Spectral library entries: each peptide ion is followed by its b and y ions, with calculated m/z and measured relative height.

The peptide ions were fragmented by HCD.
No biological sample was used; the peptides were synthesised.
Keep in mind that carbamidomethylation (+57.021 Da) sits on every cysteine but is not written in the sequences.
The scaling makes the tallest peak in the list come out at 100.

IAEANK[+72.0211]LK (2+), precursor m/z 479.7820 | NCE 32
147.113 19 y1
185.128 77 b2
260.197 4 y2
287.682 1 y4++
314.171 5 b3
350.187 1 b6++
385.208 1 b4
423.240 1 y7++
460.313 9 y3
574.356 14 y4
645.393 46 y5
699.367 4 b6
774.436 96 y6
845.473 100 y7

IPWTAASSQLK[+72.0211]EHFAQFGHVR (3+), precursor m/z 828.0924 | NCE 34
175.119 41 y1
211.144 39 b2
274.187 16 y2
397.223 8 b3
411.246 9 y3
468.268 27 y4
481.254 8 y8++
549.783 16 y9++
569.308 4 b5
615.336 26 y5
714.363 12 y11++
727.377 4 b7
743.395 31 y6
770.905 15 y12++
814.432 70 y7
834.923 7 b14++
834.934 7 y13++
870.441 6 b15++
878.450 31 y14++
921.966 41 y15++
942.468 9 b9
957.484 57 y16++
961.500 83 y8
993.003 69 y17++
1043.527 100 y18++
1055.552 5 b10
1098.559 79 y9
1136.567 50 y19++
1185.093 5 y20++
1227.602 78 y10
1427.718 39 y11
1540.802 21 y12
1668.838 4 b14
1668.860 4 y13
1755.893 7 y14

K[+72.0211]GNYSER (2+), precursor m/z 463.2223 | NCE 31
175.119 25 y1
258.145 18 b2
268.129 1 b4++
304.162 5 y2
372.188 19 b3
376.167 1 b6++
391.194 22 y3
535.251 7 b4
554.257 32 y4
622.283 1 b5
668.300 46 y5
725.321 100 y6
751.326 5 b6

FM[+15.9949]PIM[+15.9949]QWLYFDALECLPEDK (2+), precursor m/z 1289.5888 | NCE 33
147.113 8 y1
262.140 29 y2
295.111 23 b2
391.182 4 y3
392.164 3 b3
488.235 100 y4
505.248 6 b4
601.319 14 y5
780.342 2 b6

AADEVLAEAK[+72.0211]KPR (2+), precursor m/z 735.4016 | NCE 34
143.081 7 b2
175.119 11 y1
258.108 21 b3
272.172 17 y2
387.151 35 b4
400.267 9 y3
436.253 4 y7++
486.219 17 b5
492.795 6 y8++
542.330 4 y9++
599.304 7 b6
600.383 8 y4
606.851 3 y10++
664.364 4 y11++
671.420 24 y5
699.883 2 y12++
799.383 2 b8
800.462 38 y6
871.500 81 y7
984.584 100 y8
1083.652 20 y9
1212.695 4 y10
1327.722 5 y11

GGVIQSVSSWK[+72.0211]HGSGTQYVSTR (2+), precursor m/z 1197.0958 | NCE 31
115.050 1 b2
175.119 38 y1
214.119 38 b3
276.167 14 y2
327.203 33 b4
363.199 44 y3
455.261 12 b5
462.267 17 y4
542.293 22 b6
625.330 18 y5
641.362 8 b7
696.847 4 y12++
698.354 1 b13++
753.389 7 y6
789.887 7 y13++
815.426 8 b9
833.403 15 y14++
854.437 7 y7
876.919 14 y15++
911.458 13 y8
926.453 22 y16++
969.969 16 y17++
998.490 20 y9
1001.505 9 b10
1033.998 17 y18++
1055.512 100 y10
1090.540 15 y19++
1140.074 6 y20++
1168.585 1 y21++
1192.571 78 y11
1201.621 7 b11
1338.680 28 b12
1392.687 38 y12
1482.734 2 b14
1578.766 9 y13
1665.798 10 y14
1752.830 19 y15
1768.861 4 b17
1851.898 8 y16
1938.930 7 y17

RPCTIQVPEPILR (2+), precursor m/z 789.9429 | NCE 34
175.119 100 y1
288.203 9 y2
414.192 4 b3
498.340 88 y4
711.892 7 y12++
724.435 25 y6
756.382 7 b6
823.504 8 y7
855.451 32 b7
951.562 5 y8
1064.646 5 y9
1081.546 88 b9
1165.694 7 y10
1291.683 13 b11
1325.725 6 y11
1404.767 17 b12
1422.777 32 y12

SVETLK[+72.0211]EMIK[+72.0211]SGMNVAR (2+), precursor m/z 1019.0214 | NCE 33
175.119 15 y1
187.108 22 b2
246.156 14 y2
316.150 11 b3
345.224 6 y3
417.198 19 b4
459.267 12 y4
530.282 7 b5
590.308 7 y5
647.329 33 y6
730.398 4 b6
734.361 80 y7
754.384 1 y12++
859.441 9 b7
861.450 2 y14++
934.477 89 y8
990.481 4 b8
1047.562 56 y9
1103.565 2 b9
1178.602 73 y10
1303.681 1 b10
1307.645 100 y11
1507.761 72 y12
1620.845 14 y13
1721.892 8 y14
1850.935 2 y15

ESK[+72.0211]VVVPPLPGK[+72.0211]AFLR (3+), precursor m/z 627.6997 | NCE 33
175.119 31 y1
217.082 3 b2
288.203 5 y2
357.705 2 b6++
406.232 5 b7++
417.198 8 b3
430.753 47 y7++
506.309 10 y4
516.266 14 b4
584.348 29 y10++
615.335 20 b5
706.425 5 y5
714.403 29 b6
763.446 20 y6
811.456 5 b7
860.499 100 y7
973.583 9 y8
1070.636 17 y9
1167.688 5 y10

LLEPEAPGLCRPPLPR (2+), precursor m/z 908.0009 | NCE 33
175.119 19 y1
227.175 18 b2
272.172 6 y2
356.218 9 b3
579.361 31 y5
581.829 16 y10++
617.348 40 y11++
653.350 6 b6
730.396 100 y13++
794.917 12 y14++
1162.651 12 y10
1236.641 13 b11
1459.784 5 y13

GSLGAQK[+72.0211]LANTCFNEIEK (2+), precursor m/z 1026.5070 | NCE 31
145.061 2 b2
147.113 70 y1
258.145 95 b3
276.155 100 y2
315.166 30 b4
386.203 54 b5
389.239 75 y3
514.262 83 b6
518.282 44 y4
632.325 34 y5
714.378 51 b7
779.393 29 y6
827.462 37 b8
897.938 11 y15++
898.499 17 b9
1012.542 4 b10
1113.590 4 b11
1273.620 2 b12
1666.811 1 y13
1794.869 16 y15

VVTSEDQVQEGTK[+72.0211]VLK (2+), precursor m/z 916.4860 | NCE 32
147.113 74 y1
199.144 100 b2
260.197 35 y2
300.192 54 b3
359.265 22 y3
487.779 3 y8++
559.381 17 y4
631.293 27 b6
658.856 6 y11++
660.429 9 y5
717.451 69 y6
759.352 23 b7
846.493 64 y7
858.420 15 b8
974.552 62 y8
986.479 5 b9
1073.620 24 y9
1201.679 19 y10
1316.706 19 y11
1445.748 9 y12
1473.707 6 b13
1532.780 4 y13
1633.828 31 y14

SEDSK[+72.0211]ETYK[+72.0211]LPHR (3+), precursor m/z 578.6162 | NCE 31
175.119 57 y1
205.119 7 y3++
217.082 39 b2
261.661 4 y4++
312.178 18 y2
332.109 10 b3
361.719 4 y5++
409.231 100 y3
419.141 2 b4
443.251 8 y6++
493.775 4 y7++
522.315 33 y4
558.296 6 y8++
606.767 1 b9++
619.257 4 b5
658.354 8 y9++
663.309 1 b10++
701.870 2 y10++
722.431 26 y5
748.300 1 b6
759.383 15 y11++
849.347 2 b7
885.494 12 y6
986.542 19 y7
1012.411 3 b8
1115.584 18 y8
1212.527 1 b9
1315.700 1 y9
1422.663 1 b11